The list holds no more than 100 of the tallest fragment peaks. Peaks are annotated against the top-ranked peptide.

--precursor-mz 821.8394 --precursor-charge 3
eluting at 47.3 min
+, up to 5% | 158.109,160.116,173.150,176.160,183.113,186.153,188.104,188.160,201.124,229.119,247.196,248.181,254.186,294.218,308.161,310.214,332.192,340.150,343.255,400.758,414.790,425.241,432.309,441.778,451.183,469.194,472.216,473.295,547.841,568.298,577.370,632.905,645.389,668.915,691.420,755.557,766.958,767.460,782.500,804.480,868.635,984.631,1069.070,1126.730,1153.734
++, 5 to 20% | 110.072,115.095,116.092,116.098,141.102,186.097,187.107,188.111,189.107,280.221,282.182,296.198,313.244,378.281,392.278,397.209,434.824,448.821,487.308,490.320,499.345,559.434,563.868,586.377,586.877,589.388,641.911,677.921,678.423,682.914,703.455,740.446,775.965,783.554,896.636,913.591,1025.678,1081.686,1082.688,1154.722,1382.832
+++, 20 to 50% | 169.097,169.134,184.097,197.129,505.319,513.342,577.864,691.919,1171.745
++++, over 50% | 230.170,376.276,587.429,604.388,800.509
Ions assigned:
- 376.276: y1 +K(tmt)
- 505.319: y2 +E
- 604.388: y3 +V
- 703.455: y4 +V
- 800.509: y5 +P
- 400.758: y5 2+
- 913.591: y6 +I
- 984.631: y7 +A
- 1081.686: y8 +P
- 587.429: b1 +(tmt)-K(tmt)
- 294.218: b1 2+
- 783.554: b3 +PV
- 392.278: b3 2+
- 896.636: b4 +I
- 448.821: b4 2+
- 1025.678: b5 +E
- 513.342: b5 2+
- 1154.722: b6 +E
- 577.864: b6 2+
- 1382.832: b7 +K(succ)
- 691.919: b7 2+
- 740.446: b8 2+ +P
- 775.965: b9 2+ +A
- 487.308: y2-H2O
- 586.377: y3-H2O
- 782.500: y5-H2O
- 682.914: b7-H2O 2+
- 766.958: b9-H2O 2+
- 559.434: a1
- 755.557: a3
- 868.635: a4
- 1126.730: a6
- 141.102: int PA-CO
- 169.097: int PA
- 169.134: int PV-CO
- 197.129: int PV
- 201.124: int VE-CO
- 229.119: int VE
- 282.182: int PAI
- 296.198: int PVV
- 310.214: int PVI
- 397.209: int K(succ)PA
- 425.241: int PVVE
- 568.298: int PVIEE
- 577.370: int PAIPVV
- 230.170: whole tag
- 767.460: b9-H2O 2+ isotope
- 1082.688: y8 isotope
Suggested sequence: (tmt)-K(tmt)PVIEEK(succ)PAIPVVEK(tmt) (90%)
PTMs: a TMT 6/10/11-plex tag on the N-terminus, a TMT 6/10/11-plex tag on K1, succinylation on K7 and a TMT 6/10/11-plex tag on K15; Monoisotopic mass: 2462.4968 Da; Error: -0.2 ppm; Share of listed intensity explained: 72%; Backbone bonds with an ion: 13 of 14; Species: Mus musculus

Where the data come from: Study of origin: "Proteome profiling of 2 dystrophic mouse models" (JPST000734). This sample is of Mus musculus origin. Sample details: strain: C57BL/6 background; material: tibialis anterior muscle; health: mixed: healthy and Duchenne muscular dystrophy models; time: 80 weeks of age; multiplexed genotypes: wild type, mdx, mdx52 (3 mice each); fraction: IEF fraction 58. Enzyme: trypsin. The measurements used Q Exactive as the mass spectrometer and HCD for fragmentation.